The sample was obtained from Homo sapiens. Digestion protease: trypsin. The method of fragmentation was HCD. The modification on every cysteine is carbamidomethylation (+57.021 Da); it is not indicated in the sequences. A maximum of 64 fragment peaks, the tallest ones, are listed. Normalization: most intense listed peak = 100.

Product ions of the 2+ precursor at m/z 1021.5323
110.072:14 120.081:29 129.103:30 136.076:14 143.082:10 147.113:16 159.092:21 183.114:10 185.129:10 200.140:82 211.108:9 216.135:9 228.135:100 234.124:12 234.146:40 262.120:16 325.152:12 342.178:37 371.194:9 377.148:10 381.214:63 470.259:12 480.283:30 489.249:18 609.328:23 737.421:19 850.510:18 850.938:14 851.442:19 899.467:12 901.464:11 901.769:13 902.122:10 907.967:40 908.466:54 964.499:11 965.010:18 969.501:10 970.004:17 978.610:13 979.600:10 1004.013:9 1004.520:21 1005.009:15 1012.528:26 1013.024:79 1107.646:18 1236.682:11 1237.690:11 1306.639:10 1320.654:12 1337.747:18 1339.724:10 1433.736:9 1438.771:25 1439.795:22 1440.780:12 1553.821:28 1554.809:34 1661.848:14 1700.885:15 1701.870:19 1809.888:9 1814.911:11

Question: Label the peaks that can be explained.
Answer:
ion	m/z
y1 +K	147.11
y2 +S	234.15
y3 +F	381.21
y4 +V	480.28
y5 +E	609.33
y6 +K	737.42
y7 +L	850.51
y8 +K	978.61
y9 +E	1107.65
y10 +E	1236.68
y11 +T	1337.75
y12 +T	1438.77
y13 +D	1553.82
y14 +F	1700.89
y14++	850.94
y15 +N	1814.91
y15++	907.97
y16++ +L	964.50
b2 +NL	228.14
b3 +N	342.18
b4 +F	489.25
b12	1433.74
b14 +EV	1661.85
y1-H2O	129.10
y2-H2O	216.14
b2-NH3	211.11
b3-NH3	325.15
a2	200.14
precursor-H2O++	1012.53
precursor-NH3++	1013.02
int(NF-CO)	234.12
int(NF)	262.12
int(NFD)	377.15
imm F	120.08
y14++ 13C	851.44
y15++ 13C	908.47
y10 13C	1237.69

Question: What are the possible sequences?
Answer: NLNFDTTEEKLKEVFSK (prob. 99%)